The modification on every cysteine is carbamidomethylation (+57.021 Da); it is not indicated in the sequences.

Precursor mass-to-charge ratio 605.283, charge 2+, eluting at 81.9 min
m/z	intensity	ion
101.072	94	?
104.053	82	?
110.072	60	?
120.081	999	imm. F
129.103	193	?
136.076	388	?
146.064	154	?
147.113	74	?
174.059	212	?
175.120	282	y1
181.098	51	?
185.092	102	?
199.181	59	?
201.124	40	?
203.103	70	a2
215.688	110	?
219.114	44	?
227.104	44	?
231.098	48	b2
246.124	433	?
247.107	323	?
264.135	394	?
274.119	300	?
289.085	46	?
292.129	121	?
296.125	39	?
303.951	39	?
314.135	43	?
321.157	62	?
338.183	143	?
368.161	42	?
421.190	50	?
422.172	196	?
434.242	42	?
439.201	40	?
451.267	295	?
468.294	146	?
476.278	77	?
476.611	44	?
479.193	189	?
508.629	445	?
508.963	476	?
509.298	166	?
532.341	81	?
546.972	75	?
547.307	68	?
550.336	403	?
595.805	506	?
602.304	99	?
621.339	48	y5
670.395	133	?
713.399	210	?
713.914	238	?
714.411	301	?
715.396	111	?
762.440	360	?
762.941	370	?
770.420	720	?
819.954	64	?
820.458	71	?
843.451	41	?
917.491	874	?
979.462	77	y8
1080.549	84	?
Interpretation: TEDGWIFGER
ID confidence: 0.90
Intensity explained: 12%; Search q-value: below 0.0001; Source protein: Ephexin-1 (Ngef, Q8CHT1); Location: 645-654; Order not shown by the fragments: T1-E2, D3-W5, I6-E9

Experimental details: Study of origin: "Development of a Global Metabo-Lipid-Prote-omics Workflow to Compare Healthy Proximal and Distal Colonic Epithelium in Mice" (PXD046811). The sample was prepared from Mus musculus. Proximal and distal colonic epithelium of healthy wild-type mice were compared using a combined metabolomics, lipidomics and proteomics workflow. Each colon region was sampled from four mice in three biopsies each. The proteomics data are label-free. Sample conditions: genotype: wild type; health: healthy. Proteins were proteolysed with trypsin. Mass spectrometer Q Exactive HF-X, fragmentation HCD.